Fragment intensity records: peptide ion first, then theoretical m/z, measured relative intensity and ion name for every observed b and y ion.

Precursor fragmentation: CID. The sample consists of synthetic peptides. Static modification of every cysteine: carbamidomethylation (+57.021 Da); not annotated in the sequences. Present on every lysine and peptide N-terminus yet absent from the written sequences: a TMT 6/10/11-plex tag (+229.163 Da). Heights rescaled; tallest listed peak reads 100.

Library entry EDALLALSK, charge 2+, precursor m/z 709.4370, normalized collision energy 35
{359.213, 19} [b1]  {376.276, 26} [y1]  {463.308, 55} [y2]  {474.240, 100} [b2]  {545.277, 37} [b3]  {576.392, 50} [y3]  {647.429, 80} [y4]  {658.361, 76} [b4]
{760.513, 53} [y5]  {771.445, 67} [b5]  {842.482, 57} [b6]  {873.597, 25} [y6]  {944.634, 81} [y7]  {955.566, 30} [b7]  {1042.598, 14} [b8]  {1059.661, 22} [y8]

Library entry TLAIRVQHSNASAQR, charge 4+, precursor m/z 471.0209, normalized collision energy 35
{175.119, 4} [y1]  {303.178, 6} [y2]  {367.183, 6} [y7^2+]  {374.215, 42} [y3]  {383.575, 28} [b8^3+]  {392.766, 4} [b5^2+]  {412.586, 65} [b9^3+]  {418.553, 6} [y11^3+]
{435.712, 23} [y8^2+]  {442.300, 4} [b6^2+]  {444.302, 27} [b2]  {450.600, 56} [b10^3+]  {456.248, 7} [y12^3+]  {461.247, 32} [y4]  {474.279, 1} [b11^3+]  {503.290, 11} [b12^3+]
{506.329, 34} [b7^2+]  {515.339, 11} [b3]  {517.622, 1} [y14^3+]  {526.969, 6} [b13^3+]  {532.284, 39} [y5]  {549.276, 3} [y10^2+]  {569.655, 7} [b14^3+]  {574.859, 100} [b8^2+]
{618.375, 11} [b9^2+]  {627.327, 4} [y11^2+]  {628.423, 6} [b4]  {646.327, 25} [y6]  {675.396, 7} [b10^2+]  {710.915, 4} [b11^2+]  {733.359, 7} [y7]

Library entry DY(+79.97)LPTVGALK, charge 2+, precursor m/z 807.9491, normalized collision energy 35
{345.197, 10} [b1]  {358.747, 4} [y5^2+]  {376.276, 71} [y1]  {457.797, 7} [y7^2+]  {489.360, 23} [y2]  {560.397, 19} [y3]  {588.227, 21} [b2]  {617.418, 64} [y4]
{701.311, 69} [b3]  {716.487, 25} [y5]  {798.364, 90} [b4]  {817.534, 6} [y6]  {899.411, 10} [b5]  {914.587, 100} [y7]  {998.480, 15} [b6]  {1027.671, 16} [y8]
{1055.501, 8} [b7]  {1126.538, 19} [b8]  {1239.622, 38} [b9]  {1270.701, 9} [y9]

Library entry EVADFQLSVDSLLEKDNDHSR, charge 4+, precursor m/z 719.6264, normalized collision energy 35
{248.440, 1} [y6^3+]  {314.644, 1} [y5^2+]  {359.213, 2} [b1]  {399.210, 6} [y3]  {448.235, 2} [y9^3+]  {458.281, 7} [b2]  {514.237, 3} [y4]  {514.941, 13} [y11^3+]
{529.318, 10} [b3]  {550.786, 25} [y7^2+]  {553.283, 6} [y12^3+]  {586.306, 5} [y13^3+]  {615.307, 30} [y8^2+]  {628.280, 6} [y5]  {644.345, 50} [b4]  {653.011, 19} [y15^3+]
{671.849, 39} [y9^2+]  {695.697, 10} [y16^3+]  {728.391, 6} [y10^2+]  {743.307, 5} [y6]  {744.720, 9} [y17^3+]  {771.907, 15} [y11^2+]  {783.062, 3} [y18^3+]  {791.414, 15} [b5]
{806.741, 1} [y19^3+]  {829.421, 77} [y12^2+]  {839.764, 1} [y20^3+]  {872.118, 5} [b19^3+]  {878.955, 42} [y13^2+]  {901.129, 2} [b20^3+]  {919.472, 29} [b6]  {922.471, 100} [y14^2+]
{979.013, 48} [y15^2+]  {1032.556, 5} [b7]  {1043.042, 2} [y16^2+]  {1119.588, 2} [b8]  {1124.609, 3} [b16^2+]  {1239.144, 1} [b18^2+]  {1259.143, 1} [y20^2+]  {1333.684, 1} [b10]

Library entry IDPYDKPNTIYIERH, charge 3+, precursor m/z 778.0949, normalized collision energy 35
{343.254, 3} [b1]  {458.281, 49} [b2]  {595.845, 10} [b6^2+]  {701.393, 1} [b8^2+]  {717.368, 7} [y5]  {718.397, 3} [b4]  {750.430, 81} [y10^2+]  {751.916, 12} [b9^2+]
{807.944, 6} [y11^2+]  {833.424, 37} [b5]  {889.475, 4} [y12^2+]  {938.002, 100} [y13^2+]  {946.532, 3} [b12^2+]  {995.515, 6} [y14^2+]  {1011.053, 6} [b13^2+]  {1089.104, 12} [b14^2+]
{1142.595, 6} [y9]  {1401.778, 3} [b8]

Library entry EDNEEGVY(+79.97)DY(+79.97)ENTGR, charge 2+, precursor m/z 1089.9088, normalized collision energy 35
{359.213, 10} [b1]  {447.231, 4} [y4]  {474.240, 55} [b2]  {576.274, 8} [y5]  {588.283, 29} [b3]  {589.184, 4} [y8^2+]  {717.325, 23} [b4]  {796.271, 8} [y12^2+]
{819.303, 66} [y6]  {846.368, 100} [b5]  {903.389, 28} [b6]  {910.806, 3} [y14^2+]  {934.330, 33} [y7]  {1002.458, 46} [b7]  {1177.360, 28} [y8]  {1245.487, 15} [b8]
{1276.428, 9} [y9]  {1333.450, 52} [y10]  {1360.514, 51} [b9]  {1462.492, 6} [y11]  {1591.535, 3} [y12]  {1603.544, 7} [b10]  {1705.578, 37} [y13]  {1732.587, 3} [b11]
{1820.605, 7} [y14]  {1846.630, 1} [b12]  {1947.677, 2} [b13]

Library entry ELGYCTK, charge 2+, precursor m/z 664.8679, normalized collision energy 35
{359.213, 96} [b1]  {376.276, 27} [y1]  {472.297, 52} [b2]  {477.323, 28} [y2]  {485.765, 1} [y6^2+]  {529.318, 44} [b3]  {637.354, 52} [y3]  {692.382, 30} [b4]
{800.417, 32} [y4]  {852.412, 20} [b5]  {857.439, 100} [y5]  {953.460, 12} [b6]  {970.523, 87} [y6]

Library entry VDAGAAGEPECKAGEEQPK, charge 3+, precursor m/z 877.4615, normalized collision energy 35
{301.197, 5} [y3^2+]  {329.239, 11} [b1]  {376.276, 10} [y1]  {444.266, 54} [b2]  {473.328, 52} [y2]  {515.303, 10} [b3]  {572.324, 10} [b4]  {601.387, 11} [y3]
{643.361, 19} [b5]  {672.898, 9} [y8^2+]  {714.398, 19} [b6]  {730.430, 17} [y4]  {752.913, 40} [y9^2+]  {771.420, 15} [b7]  {817.435, 1} [y10^2+]  {822.427, 33} [b12^2+]
{857.945, 21} [b13^2+]  {859.472, 6} [y5]  {865.961, 67} [y11^2+]  {886.456, 4} [b14^2+]  {900.462, 60} [b8]  {916.494, 21} [y6]  {930.482, 7} [y12^2+]  {950.977, 36} [b15^2+]
{958.993, 31} [y13^2+]  {987.531, 16} [y7]  {994.512, 17} [y14^2+]  {1015.499, 48} [b16^2+]  {1030.030, 11} [y15^2+]  {1058.541, 27} [y16^2+]  {1079.528, 66} [b17^2+]  {1094.059, 100} [y17^2+]
{1126.558, 13} [b10]  {1128.054, 8} [b18^2+]  {1151.573, 46} [y18^2+]  {1286.588, 2} [b11]  {1344.789, 2} [y8]  {1504.819, 2} [y9]  {1643.846, 2} [b12]  {1714.883, 4} [b13]
{1730.915, 5} [y11]

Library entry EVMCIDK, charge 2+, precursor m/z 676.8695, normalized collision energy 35
{359.213, 39} [b1]  {376.276, 100} [y1]  {458.281, 36} [b2]  {491.303, 20} [y2]  {589.322, 21} [b3]  {604.387, 13} [y3]  {749.352, 17} [b4]  {764.417, 28} [y4]
{862.436, 14} [b5]  {895.458, 38} [y5]  {977.463, 92} [b6]  {994.526, 25} [y6]